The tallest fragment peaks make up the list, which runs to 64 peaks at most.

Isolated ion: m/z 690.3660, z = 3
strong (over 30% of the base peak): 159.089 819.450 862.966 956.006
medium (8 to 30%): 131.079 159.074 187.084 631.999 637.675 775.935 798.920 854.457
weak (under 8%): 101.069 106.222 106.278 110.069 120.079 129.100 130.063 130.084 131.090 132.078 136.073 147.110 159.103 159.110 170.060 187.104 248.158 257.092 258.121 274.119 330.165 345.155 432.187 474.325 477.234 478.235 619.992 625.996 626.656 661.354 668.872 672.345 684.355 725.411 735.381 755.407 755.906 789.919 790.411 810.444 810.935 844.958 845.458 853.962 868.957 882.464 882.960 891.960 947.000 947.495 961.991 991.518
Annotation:
147.110 y1
668.872 y11^2
725.411 y12^2
775.935 y13^2
819.450 y14^2
862.966 y15^2
956.006 y16^2
637.675 y16^3
991.518 y17^2
661.354 y17^3
159.074 b2
345.155 b3
432.187 b4
961.991 b17^2
130.084 y1-NH3
810.444 y14-H2O^2
810.935 y14-NH3^2
853.962 y15-H2O^2
854.457 y15-NH3^2
947.000 y16-H2O^2
947.495 y16-NH3^2
131.079 a2
684.355 precursor-H2O^3
258.121 internal-AW
274.119 internal-WS
101.069 immonium Q
136.073 immonium Y
159.089 immonium W
Interpretation: SAWSSTLTVSRAREVYQK (confidence 0.90)
Modified residues: none
Formula: C90H145N27O29
Intensity explained: 74%
Bonds covered: 8 of 17
Species: Homo sapiens

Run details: Material from Homo sapiens was analysed. Sample details: material: brain; extract: sarkosyl-insoluble fraction; method: label-free LC-MS/MS, Q Exactive Plus. Protease used: trypsin. Fragmentation was carried out by HCD.